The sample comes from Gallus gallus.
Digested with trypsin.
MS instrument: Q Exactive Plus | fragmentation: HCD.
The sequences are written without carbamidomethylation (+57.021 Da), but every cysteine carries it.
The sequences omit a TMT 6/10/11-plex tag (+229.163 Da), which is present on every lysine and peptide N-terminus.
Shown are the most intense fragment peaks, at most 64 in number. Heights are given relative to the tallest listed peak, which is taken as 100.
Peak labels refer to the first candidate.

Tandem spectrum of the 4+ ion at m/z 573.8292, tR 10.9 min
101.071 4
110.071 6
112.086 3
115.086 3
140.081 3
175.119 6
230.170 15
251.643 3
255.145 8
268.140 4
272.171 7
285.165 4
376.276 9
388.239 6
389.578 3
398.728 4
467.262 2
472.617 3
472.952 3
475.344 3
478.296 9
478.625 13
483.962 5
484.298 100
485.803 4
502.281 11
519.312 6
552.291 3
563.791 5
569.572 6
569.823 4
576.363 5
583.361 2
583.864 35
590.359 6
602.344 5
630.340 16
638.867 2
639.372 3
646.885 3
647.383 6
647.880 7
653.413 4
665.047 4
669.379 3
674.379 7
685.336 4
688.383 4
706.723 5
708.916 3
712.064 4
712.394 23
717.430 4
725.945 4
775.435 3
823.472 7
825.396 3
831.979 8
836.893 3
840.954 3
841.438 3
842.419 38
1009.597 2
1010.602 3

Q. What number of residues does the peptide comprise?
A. Residues: 16.

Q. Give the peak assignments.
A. 101.071: immonium Q, 112.086: immonium R-NH3, 175.119: y1, 230.170: intact tag, 255.145: y2-NH3, 272.171: y2, 285.165: internal QR, 388.239: b2, 389.578: y8+++, 484.298: y10+++, 485.803: y6++, 502.281: b3, 563.791: b8++, 569.572: prec-NH3++++, 569.823: prec-NH3++++ iso1, 583.864: y8++, 602.344: a4, 630.340: b4, 669.379: y15+++, 674.379: b14+++, 717.430: y10-NH3++, 725.945: y10++, 823.472: y12-NH3++, 825.396: b6-NH3, 831.979: y12++, 842.419: b6

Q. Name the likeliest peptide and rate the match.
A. GTNQPDQRPVLNNKPR
Match probability: 0.99

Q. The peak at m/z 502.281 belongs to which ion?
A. The ion b3 accounts for m/z 502.281: the first 3 residues (GTN), charge 1+.

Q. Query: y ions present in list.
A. y1, y2, y6, y8, y10, y12 and y15.

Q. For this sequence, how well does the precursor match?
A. Error in ppm: +0.6 (calculated m/z 573.8289).